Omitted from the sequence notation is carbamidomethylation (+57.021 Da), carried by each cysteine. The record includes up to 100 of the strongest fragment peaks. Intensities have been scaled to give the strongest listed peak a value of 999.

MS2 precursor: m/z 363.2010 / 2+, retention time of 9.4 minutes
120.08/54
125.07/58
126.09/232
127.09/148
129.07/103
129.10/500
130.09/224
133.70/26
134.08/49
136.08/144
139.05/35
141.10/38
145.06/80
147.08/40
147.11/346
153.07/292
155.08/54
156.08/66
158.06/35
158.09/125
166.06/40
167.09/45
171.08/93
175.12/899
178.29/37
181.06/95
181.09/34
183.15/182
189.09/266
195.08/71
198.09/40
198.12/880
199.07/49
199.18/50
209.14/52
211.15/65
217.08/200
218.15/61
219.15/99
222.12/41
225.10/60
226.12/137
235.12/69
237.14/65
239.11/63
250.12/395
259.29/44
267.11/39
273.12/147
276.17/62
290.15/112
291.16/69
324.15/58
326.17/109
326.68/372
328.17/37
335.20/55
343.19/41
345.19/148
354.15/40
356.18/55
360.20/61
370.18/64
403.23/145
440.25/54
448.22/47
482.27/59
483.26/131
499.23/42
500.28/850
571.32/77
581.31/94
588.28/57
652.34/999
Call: GPAPQQK - more likely than not, 80%; another sequence or form - less likely, 20%
Peak assignments: 127.09 = a2 | 129.10 = y1-H2O | 130.09 = y1-NH3 | 147.11 = y1 | 155.08 = b2 | 198.12 = a3 | 226.12 = b3 | 403.23 = y3 | 482.27 = y4-H2O | 483.26 = y4-NH3 | 500.28 = y4 | 571.32 = y5

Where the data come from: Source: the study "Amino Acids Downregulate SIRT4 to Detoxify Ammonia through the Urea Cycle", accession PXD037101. Source species: Mus musculus. Sample details: material: liver; extract: carbamyl-lysine peptide immunoenrichment. The enzyme used for digestion was trypsin. The spectra come from Orbitrap Fusion Lumos, and fragmentation was by HCD.